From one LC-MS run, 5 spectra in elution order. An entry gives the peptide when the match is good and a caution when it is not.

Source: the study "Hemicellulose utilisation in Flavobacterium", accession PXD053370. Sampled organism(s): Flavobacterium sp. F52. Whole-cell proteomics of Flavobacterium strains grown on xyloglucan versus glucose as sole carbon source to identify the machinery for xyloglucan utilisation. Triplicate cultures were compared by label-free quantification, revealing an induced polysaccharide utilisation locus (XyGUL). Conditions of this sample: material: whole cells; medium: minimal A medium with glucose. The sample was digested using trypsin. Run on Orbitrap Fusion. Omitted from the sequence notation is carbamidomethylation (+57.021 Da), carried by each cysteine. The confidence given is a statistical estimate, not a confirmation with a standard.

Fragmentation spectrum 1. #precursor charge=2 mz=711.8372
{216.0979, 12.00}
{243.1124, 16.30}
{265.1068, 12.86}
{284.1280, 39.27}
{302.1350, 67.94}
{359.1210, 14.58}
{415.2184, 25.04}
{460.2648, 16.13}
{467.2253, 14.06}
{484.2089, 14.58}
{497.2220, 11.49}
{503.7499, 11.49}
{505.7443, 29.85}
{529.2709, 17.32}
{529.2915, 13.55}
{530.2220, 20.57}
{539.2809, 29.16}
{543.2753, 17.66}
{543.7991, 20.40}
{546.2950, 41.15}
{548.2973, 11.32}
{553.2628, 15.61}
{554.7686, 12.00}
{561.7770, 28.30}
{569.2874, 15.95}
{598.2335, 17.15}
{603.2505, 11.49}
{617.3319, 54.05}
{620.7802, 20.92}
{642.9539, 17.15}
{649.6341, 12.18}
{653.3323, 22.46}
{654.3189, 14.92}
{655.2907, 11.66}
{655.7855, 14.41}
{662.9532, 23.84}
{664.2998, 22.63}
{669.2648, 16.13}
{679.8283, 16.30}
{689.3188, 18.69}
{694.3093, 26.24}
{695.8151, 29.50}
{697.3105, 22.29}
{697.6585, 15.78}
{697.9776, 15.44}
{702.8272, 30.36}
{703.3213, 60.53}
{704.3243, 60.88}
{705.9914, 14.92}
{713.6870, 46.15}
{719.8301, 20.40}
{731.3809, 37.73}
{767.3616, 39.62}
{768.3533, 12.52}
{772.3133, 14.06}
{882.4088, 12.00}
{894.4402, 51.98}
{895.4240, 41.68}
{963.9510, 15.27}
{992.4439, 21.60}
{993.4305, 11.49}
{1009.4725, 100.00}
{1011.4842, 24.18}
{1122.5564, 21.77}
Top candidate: IGDN[Deamidated]QYNASVANR [uncertain, 60%]; alternatively IGDNQ[Deamidated]YNASVANR [outside chance, 10%]; alternatively IGDNQYNASVANR as its M+1 isotope [outside chance, 5%]
Ions assigned (first sequence):
{216.0979, 12.00} (?)
{243.1124, 16.30} (?)
{265.1068, 12.86} (?)
{284.1280, 39.27} (?)
{302.1350, 67.94} (?)
{359.1210, 14.58} (?)
{415.2184, 25.04} (?)
{460.2648, 16.13} (?)
{467.2253, 14.06} (?)
{484.2089, 14.58} (?)
{497.2220, 11.49} (?)
{503.7499, 11.49} (?)
{505.7443, 29.85} (?)
{529.2709, 17.32} (y5-NH3+)
{529.2915, 13.55} (?)
{530.2220, 20.57} (?)
{539.2809, 29.16} (?)
{543.2753, 17.66} (?)
{543.7991, 20.40} (?)
{546.2950, 41.15} (y5+)
{548.2973, 11.32} (?)
{553.2628, 15.61} (?)
{554.7686, 12.00} (?)
{561.7770, 28.30} (?)
{569.2874, 15.95} (?)
{598.2335, 17.15} (?)
{603.2505, 11.49} (?)
{617.3319, 54.05} (y6+)
{620.7802, 20.92} (?)
{642.9539, 17.15} (?)
{649.6341, 12.18} (?)
{653.3323, 22.46} (?)
{654.3189, 14.92} (?)
{655.2907, 11.66} (y12++)
{655.7855, 14.41} (?)
{662.9532, 23.84} (?)
{664.2998, 22.63} (?)
{669.2648, 16.13} (?)
{679.8283, 16.30} (?)
{689.3188, 18.69} (?)
{694.3093, 26.24} (?)
{695.8151, 29.50} (?)
{697.3105, 22.29} (?)
{697.6585, 15.78} (?)
{697.9776, 15.44} (?)
{702.8272, 30.36} (precursor-H2O++)
{703.3213, 60.53} (precursor-NH3++)
{704.3243, 60.88} (?)
{705.9914, 14.92} (?)
{713.6870, 46.15} (?)
{719.8301, 20.40} (?)
{731.3809, 37.73} (y7+)
{767.3616, 39.62} (?)
{768.3533, 12.52} (?)
{772.3133, 14.06} (?)
{882.4088, 12.00} (?)
{894.4402, 51.98} (y8+)
{895.4240, 41.68} (?)
{963.9510, 15.27} (?)
{992.4439, 21.60} (?)
{993.4305, 11.49} (?)
{1009.4725, 100.00} (?)
{1011.4842, 24.18} (?)
{1122.5564, 21.77} (?)

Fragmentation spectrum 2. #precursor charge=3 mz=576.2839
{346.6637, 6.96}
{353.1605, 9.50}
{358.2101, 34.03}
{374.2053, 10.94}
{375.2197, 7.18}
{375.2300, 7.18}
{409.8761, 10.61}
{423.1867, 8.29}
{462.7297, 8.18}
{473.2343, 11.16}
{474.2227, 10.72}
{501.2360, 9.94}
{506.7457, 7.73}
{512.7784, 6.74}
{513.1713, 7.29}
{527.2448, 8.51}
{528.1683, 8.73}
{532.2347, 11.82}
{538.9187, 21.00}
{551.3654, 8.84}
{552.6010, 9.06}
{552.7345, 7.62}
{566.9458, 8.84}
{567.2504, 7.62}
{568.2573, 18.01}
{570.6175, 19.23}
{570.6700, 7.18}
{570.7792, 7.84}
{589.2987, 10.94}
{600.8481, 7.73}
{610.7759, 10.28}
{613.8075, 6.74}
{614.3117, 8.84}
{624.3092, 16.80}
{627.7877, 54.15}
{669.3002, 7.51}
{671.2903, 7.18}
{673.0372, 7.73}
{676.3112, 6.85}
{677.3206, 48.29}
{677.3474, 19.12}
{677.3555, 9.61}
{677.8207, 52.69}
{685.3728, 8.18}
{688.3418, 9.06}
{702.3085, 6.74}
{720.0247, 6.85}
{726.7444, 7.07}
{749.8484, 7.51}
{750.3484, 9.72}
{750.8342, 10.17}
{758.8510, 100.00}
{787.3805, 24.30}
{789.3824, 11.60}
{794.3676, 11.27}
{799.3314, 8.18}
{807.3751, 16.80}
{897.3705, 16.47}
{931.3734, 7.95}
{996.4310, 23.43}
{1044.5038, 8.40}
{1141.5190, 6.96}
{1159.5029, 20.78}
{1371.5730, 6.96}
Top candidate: [Delta:H(2)C(2)]-IAYVDQSHSNIDPNK [favoured, 80%]
Ions assigned:
{346.6637, 6.96} (?)
{353.1605, 9.50} (?)
{358.2101, 34.03} (y3+)
{374.2053, 10.94} (b3+)
{375.2197, 7.18} (?)
{375.2300, 7.18} (?)
{409.8761, 10.61} (?)
{423.1867, 8.29} (?)
{462.7297, 8.18} (y8++)
{473.2343, 11.16} (y4+)
{474.2227, 10.72} (?)
{501.2360, 9.94} (?)
{506.7457, 7.73} (?)
{512.7784, 6.74} (?)
{513.1713, 7.29} (?)
{527.2448, 8.51} (?)
{528.1683, 8.73} (?)
{532.2347, 11.82} (?)
{538.9187, 21.00} (?)
{551.3654, 8.84} (?)
{552.6010, 9.06} (?)
{552.7345, 7.62} (?)
{566.9458, 8.84} (?)
{567.2504, 7.62} (?)
{568.2573, 18.01} (?)
{570.6175, 19.23} (?)
{570.6700, 7.18} (?)
{570.7792, 7.84} (?)
{589.2987, 10.94} (?)
{600.8481, 7.73} (?)
{610.7759, 10.28} (?)
{613.8075, 6.74} (?)
{614.3117, 8.84} (?)
{624.3092, 16.80} (?)
{627.7877, 54.15} (y11++)
{669.3002, 7.51} (?)
{671.2903, 7.18} (?)
{673.0372, 7.73} (?)
{676.3112, 6.85} (b12-H2O++)
{677.3206, 48.29} (y12++)
{677.3474, 19.12} (?)
{677.3555, 9.61} (?)
{677.8207, 52.69} (y12++ isotope)
{685.3728, 8.18} (?)
{688.3418, 9.06} (?)
{702.3085, 6.74} (?)
{720.0247, 6.85} (?)
{726.7444, 7.07} (?)
{749.8484, 7.51} (y13-H2O++)
{750.3484, 9.72} (y13-NH3++)
{750.8342, 10.17} (?)
{758.8510, 100.00} (y13++)
{787.3805, 24.30} (y7+)
{789.3824, 11.60} (?)
{794.3676, 11.27} (y14++)
{799.3314, 8.18} (?)
{807.3751, 16.80} (?)
{897.3705, 16.47} (?)
{931.3734, 7.95} (?)
{996.4310, 23.43} (?)
{1044.5038, 8.40} (?)
{1141.5190, 6.96} (b10+)
{1159.5029, 20.78} (?)
{1371.5730, 6.96} (?)

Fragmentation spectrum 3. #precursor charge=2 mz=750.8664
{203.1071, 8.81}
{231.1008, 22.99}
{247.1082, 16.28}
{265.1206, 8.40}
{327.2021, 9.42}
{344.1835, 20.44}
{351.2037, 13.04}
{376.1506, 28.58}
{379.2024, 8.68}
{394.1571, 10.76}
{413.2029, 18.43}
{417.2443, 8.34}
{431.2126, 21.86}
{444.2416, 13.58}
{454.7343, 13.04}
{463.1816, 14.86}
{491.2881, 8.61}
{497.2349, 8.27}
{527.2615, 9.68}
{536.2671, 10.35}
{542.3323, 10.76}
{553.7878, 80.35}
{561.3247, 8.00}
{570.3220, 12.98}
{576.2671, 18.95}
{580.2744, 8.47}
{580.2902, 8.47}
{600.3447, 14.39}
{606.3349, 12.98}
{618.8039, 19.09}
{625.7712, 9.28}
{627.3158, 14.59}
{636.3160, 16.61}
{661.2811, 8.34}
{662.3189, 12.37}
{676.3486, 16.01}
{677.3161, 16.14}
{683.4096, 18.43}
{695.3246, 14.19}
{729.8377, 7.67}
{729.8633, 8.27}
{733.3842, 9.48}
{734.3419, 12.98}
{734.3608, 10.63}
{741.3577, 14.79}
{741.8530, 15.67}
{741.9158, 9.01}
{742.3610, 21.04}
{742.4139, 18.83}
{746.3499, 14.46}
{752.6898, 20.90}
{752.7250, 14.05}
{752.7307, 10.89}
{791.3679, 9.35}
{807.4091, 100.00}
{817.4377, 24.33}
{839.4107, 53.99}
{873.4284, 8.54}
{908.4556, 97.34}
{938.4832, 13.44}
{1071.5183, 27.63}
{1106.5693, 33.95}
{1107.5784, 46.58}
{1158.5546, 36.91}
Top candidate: YTEPAVYDDIVSK as its M+1 isotope [secure, 99%]
Modifications: none
Monoisotopic mass: 1498.7191 Da
Intensity explained: 30%
Cleavages seen: 6 of 12
Order taken from the database: Y1-T2, P4-A5, D9-K13
Ions assigned:
{203.1071, 8.81} (?)
{231.1008, 22.99} (?)
{247.1082, 16.28} (b2-H2O+)
{265.1206, 8.40} (b2+)
{327.2021, 9.42} (?)
{344.1835, 20.44} (?)
{351.2037, 13.04} (?)
{376.1506, 28.58} (b3-H2O+)
{379.2024, 8.68} (?)
{394.1571, 10.76} (b3+)
{413.2029, 18.43} (?)
{417.2443, 8.34} (?)
{431.2126, 21.86} (?)
{444.2416, 13.58} (?)
{454.7343, 13.04} (?)
{463.1816, 14.86} (?)
{491.2881, 8.61} (?)
{497.2349, 8.27} (?)
{527.2615, 9.68} (?)
{536.2671, 10.35} (?)
{542.3323, 10.76} (?)
{553.7878, 80.35} (y10++)
{561.3247, 8.00} (y5+)
{570.3220, 12.98} (?)
{576.2671, 18.95} (?)
{580.2744, 8.47} (?)
{580.2902, 8.47} (?)
{600.3447, 14.39} (?)
{606.3349, 12.98} (?)
{618.8039, 19.09} (?)
{625.7712, 9.28} (?)
{627.3158, 14.59} (?)
{636.3160, 16.61} (?)
{661.2811, 8.34} (internal-PAVYDD)
{662.3189, 12.37} (?)
{676.3486, 16.01} (y6+)
{677.3161, 16.14} (?)
{683.4096, 18.43} (?)
{695.3246, 14.19} (?)
{729.8377, 7.67} (?)
{729.8633, 8.27} (?)
{733.3842, 9.48} (?)
{734.3419, 12.98} (?)
{734.3608, 10.63} (?)
{741.3577, 14.79} (precursor-H2O++)
{741.8530, 15.67} (precursor-NH3++)
{741.9158, 9.01} (?)
{742.3610, 21.04} (precursor-NH3++ isotope)
{742.4139, 18.83} (?)
{746.3499, 14.46} (?)
{752.6898, 20.90} (?)
{752.7250, 14.05} (?)
{752.7307, 10.89} (?)
{791.3679, 9.35} (?)
{807.4091, 100.00} (?)
{817.4377, 24.33} (?)
{839.4107, 53.99} (y7+)
{873.4284, 8.54} (?)
{908.4556, 97.34} (?)
{938.4832, 13.44} (y8+)
{1071.5183, 27.63} (?)
{1106.5693, 33.95} (y10+)
{1107.5784, 46.58} (y10+ isotope)
{1158.5546, 36.91} (?)

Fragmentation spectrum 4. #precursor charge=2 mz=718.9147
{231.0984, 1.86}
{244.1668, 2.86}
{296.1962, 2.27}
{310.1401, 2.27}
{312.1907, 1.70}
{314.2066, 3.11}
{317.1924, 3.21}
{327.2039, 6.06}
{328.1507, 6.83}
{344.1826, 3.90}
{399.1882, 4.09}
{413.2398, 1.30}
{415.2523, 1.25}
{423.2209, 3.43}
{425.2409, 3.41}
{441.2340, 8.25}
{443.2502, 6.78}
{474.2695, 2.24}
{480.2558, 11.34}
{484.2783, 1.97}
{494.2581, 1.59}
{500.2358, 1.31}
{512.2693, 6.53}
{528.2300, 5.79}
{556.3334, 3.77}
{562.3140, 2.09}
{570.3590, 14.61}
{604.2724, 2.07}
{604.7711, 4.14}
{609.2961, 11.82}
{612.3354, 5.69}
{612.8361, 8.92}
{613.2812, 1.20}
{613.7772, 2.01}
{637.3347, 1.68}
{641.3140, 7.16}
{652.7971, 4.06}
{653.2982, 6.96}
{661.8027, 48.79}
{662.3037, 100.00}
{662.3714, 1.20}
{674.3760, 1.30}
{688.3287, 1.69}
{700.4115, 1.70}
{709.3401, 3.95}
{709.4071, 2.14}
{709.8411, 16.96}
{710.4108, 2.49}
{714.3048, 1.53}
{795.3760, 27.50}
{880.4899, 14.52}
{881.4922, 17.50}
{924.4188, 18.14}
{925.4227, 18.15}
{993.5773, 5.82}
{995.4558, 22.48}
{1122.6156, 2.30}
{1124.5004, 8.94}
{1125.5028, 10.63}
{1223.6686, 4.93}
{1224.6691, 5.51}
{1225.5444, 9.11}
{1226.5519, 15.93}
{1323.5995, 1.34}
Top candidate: no peptide assigned

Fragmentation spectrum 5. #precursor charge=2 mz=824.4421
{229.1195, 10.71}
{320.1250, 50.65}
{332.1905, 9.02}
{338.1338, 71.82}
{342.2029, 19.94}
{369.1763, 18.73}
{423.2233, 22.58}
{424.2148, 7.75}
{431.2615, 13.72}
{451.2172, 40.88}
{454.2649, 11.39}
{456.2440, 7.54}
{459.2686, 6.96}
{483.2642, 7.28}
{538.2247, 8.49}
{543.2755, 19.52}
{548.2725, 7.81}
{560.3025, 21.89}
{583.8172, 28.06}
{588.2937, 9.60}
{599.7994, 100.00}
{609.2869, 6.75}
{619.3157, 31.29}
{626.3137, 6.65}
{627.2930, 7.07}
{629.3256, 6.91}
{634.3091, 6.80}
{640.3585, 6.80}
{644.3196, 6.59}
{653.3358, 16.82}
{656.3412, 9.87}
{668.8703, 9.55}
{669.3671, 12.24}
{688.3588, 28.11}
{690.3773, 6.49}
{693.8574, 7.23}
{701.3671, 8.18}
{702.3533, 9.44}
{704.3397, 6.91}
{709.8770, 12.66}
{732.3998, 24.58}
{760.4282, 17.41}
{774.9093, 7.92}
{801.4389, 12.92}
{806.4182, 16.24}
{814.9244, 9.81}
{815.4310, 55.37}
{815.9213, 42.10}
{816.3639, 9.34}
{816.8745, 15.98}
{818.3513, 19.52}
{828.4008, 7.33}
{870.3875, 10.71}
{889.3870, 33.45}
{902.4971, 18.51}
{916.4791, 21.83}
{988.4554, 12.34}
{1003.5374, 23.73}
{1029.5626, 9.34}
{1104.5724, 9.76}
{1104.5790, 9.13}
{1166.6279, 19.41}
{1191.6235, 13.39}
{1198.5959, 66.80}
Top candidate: [Delta:H(2)C(2)]-VGEGIHLTLNENAVR [uncertain, 40%]
Ions assigned:
{229.1195, 10.71} (?)
{320.1250, 50.65} (?)
{332.1905, 9.02} (?)
{338.1338, 71.82} (?)
{342.2029, 19.94} (?)
{369.1763, 18.73} (b4+)
{423.2233, 22.58} (?)
{424.2148, 7.75} (?)
{431.2615, 13.72} (?)
{451.2172, 40.88} (?)
{454.2649, 11.39} (?)
{456.2440, 7.54} (?)
{459.2686, 6.96} (y4+)
{483.2642, 7.28} (?)
{538.2247, 8.49} (?)
{543.2755, 19.52} (?)
{548.2725, 7.81} (?)
{560.3025, 21.89} (?)
{583.8172, 28.06} (y10++)
{588.2937, 9.60} (?)
{599.7994, 100.00} (?)
{609.2869, 6.75} (?)
{619.3157, 31.29} (b6+)
{626.3137, 6.65} (?)
{627.2930, 7.07} (?)
{629.3256, 6.91} (?)
{634.3091, 6.80} (?)
{640.3585, 6.80} (y11++)
{644.3196, 6.59} (?)
{653.3358, 16.82} (?)
{656.3412, 9.87} (?)
{668.8703, 9.55} (y12++)
{669.3671, 12.24} (y12++ isotope)
{688.3588, 28.11} (?)
{690.3773, 6.49} (?)
{693.8574, 7.23} (?)
{701.3671, 8.18} (?)
{702.3533, 9.44} (y6+)
{704.3397, 6.91} (?)
{709.8770, 12.66} (?)
{732.3998, 24.58} (b7+)
{760.4282, 17.41} (?)
{774.9093, 7.92} (?)
{801.4389, 12.92} (?)
{806.4182, 16.24} (?)
{814.9244, 9.81} (?)
{815.4310, 55.37} (y7+)
{815.9213, 42.10} (precursor-NH3++)
{816.3639, 9.34} (?)
{816.8745, 15.98} (?)
{818.3513, 19.52} (?)
{828.4008, 7.33} (?)
{870.3875, 10.71} (?)
{889.3870, 33.45} (?)
{902.4971, 18.51} (?)
{916.4791, 21.83} (y8+)
{988.4554, 12.34} (?)
{1003.5374, 23.73} (?)
{1029.5626, 9.34} (y9+)
{1104.5724, 9.76} (?)
{1104.5790, 9.13} (?)
{1166.6279, 19.41} (y10+)
{1191.6235, 13.39} (?)
{1198.5959, 66.80} (?)